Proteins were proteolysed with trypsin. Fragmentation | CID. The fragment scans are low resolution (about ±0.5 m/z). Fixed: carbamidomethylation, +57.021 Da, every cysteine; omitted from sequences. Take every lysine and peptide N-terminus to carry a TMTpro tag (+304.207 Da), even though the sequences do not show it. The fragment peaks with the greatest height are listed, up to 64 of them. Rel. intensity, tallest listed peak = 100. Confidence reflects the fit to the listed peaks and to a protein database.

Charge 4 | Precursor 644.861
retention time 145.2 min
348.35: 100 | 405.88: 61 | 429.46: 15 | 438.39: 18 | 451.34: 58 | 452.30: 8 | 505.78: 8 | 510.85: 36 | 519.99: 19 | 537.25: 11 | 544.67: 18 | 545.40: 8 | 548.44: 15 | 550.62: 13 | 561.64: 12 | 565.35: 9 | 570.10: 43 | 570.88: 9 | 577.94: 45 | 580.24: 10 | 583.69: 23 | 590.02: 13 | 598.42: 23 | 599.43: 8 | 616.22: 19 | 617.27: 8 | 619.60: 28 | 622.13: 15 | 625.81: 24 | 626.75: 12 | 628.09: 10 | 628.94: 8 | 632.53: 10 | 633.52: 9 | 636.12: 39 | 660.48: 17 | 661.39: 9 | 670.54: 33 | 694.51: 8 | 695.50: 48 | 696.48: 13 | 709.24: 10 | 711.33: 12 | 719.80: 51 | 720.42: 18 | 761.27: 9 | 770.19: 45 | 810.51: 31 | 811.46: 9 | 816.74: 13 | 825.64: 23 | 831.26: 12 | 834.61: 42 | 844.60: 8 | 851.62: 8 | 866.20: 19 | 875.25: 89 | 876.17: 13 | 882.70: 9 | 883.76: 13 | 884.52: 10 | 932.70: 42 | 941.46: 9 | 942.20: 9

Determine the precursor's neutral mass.
2575.415 Da; that is (m/z − 1.00728) times 4.

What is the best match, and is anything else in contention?
EIINTYTEAVQTVDPFK
Chance of being right: 0.99

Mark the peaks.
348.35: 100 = y3++ | 405.88: 61 = y4++ | 429.46: 15 = ? | 438.39: 18 = ? | 451.34: 58 = y1 | 452.30: 8 = y1 isotope | 505.78: 8 = ? | 510.85: 36 = ? | 519.99: 19 = ? | 537.25: 11 = ? | 544.67: 18 = ? | 545.40: 8 = ? | 548.44: 15 = ? | 550.62: 13 = ? | 561.64: 12 = ? | 565.35: 9 = ? | 570.10: 43 = ? | 570.88: 9 = ? | 577.94: 45 = ? | 580.24: 10 = ? | 583.69: 23 = ? | 590.02: 13 = ? | 598.42: 23 = y2 | 599.43: 8 = y2 isotope | 616.22: 19 = ? | 617.27: 8 = ? | 619.60: 28 = y8++ | 622.13: 15 = ? | 625.81: 24 = ? | 626.75: 12 = ? | 628.09: 10 = ? | 628.94: 8 = ? | 632.53: 10 = ? | 633.52: 9 = ? | 636.12: 39 = ? | 660.48: 17 = b3 | 661.39: 9 = b3 isotope | 670.54: 33 = b9++ | 694.51: 8 = ? | 695.50: 48 = y3 | 696.48: 13 = y3 isotope | 709.24: 10 = ? | 711.33: 12 = ? | 719.80: 51 = b10++ or y10++ | 720.42: 18 = ? | 761.27: 9 = ? | 770.19: 45 = y11++ | 810.51: 31 = y4 | 811.46: 9 = y4 isotope | 816.74: 13 = ? | 825.64: 23 = ? | 831.26: 12 = ? | 834.61: 42 = b12++ | 844.60: 8 = ? | 851.62: 8 = y12++ | 866.20: 19 = ? | 875.25: 89 = ? | 876.17: 13 = ? | 882.70: 9 = ? | 883.76: 13 = ? | 884.52: 10 = ? | 932.70: 42 = b14-H2O++ | 941.46: 9 = b14++ | 942.20: 9 = ?

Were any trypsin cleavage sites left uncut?
There are none.

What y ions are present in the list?
y1, y2, y3, y4, y8, y11 and y12.